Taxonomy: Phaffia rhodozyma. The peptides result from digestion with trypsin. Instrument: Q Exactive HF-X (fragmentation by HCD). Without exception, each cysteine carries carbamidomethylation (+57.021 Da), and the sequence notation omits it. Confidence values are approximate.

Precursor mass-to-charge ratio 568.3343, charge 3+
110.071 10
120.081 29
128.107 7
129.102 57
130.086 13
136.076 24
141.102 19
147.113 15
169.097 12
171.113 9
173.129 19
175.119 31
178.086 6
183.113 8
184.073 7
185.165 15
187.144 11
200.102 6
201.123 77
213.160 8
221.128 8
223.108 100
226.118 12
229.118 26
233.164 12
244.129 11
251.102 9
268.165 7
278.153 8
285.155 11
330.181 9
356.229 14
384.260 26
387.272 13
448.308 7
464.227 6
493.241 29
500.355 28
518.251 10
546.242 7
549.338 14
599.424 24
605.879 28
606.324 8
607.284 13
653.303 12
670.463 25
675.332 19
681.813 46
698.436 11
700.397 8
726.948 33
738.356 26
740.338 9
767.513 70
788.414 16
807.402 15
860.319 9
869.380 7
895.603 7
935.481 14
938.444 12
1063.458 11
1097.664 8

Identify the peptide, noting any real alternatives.
  SYK[GG]LSDKPAVLLVR (prob. 0.99)

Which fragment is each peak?
* 136.08 = immonium Y
* 141.10 = internal PA-CO
* 169.10 = internal PA
* 171.11 = internal AV
* 173.13 = internal LS-CO
* 175.12 = y1
* 183.11 = internal LS-H2O
* 185.17 = internal VL-CO
* 201.12 = internal LS
* 213.16 = internal VL
* 223.11 = a2
* 244.13 = internal DK
* 251.10 = b2
* 268.17 = internal PAV
* 356.23 = internal K[GG]L
* 384.26 = y7 2+
* 387.27 = y3
* 448.31 = y8 2+
* 493.24 = b3
* 500.36 = y4
* 549.34 = y10 2+
* 599.42 = y5
* 605.88 = y11 2+
* 606.32 = b4
* 670.46 = y6
* 726.95 = y12 2+
* 767.51 = y7
* 895.60 = y8
* 1097.66 = y10

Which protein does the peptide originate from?
malate synthase (A0A0F7SWV3), residues 422 to 435 (other genes whose proteins hold it: 1).

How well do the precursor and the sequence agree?
From the calculated m/z, 568.3332, an error of +1.9 ppm follows.

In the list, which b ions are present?
b2, b3 and b4.

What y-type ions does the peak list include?
y1, y3, y4, y5, y6, y7, y8, y10, y11 and y12.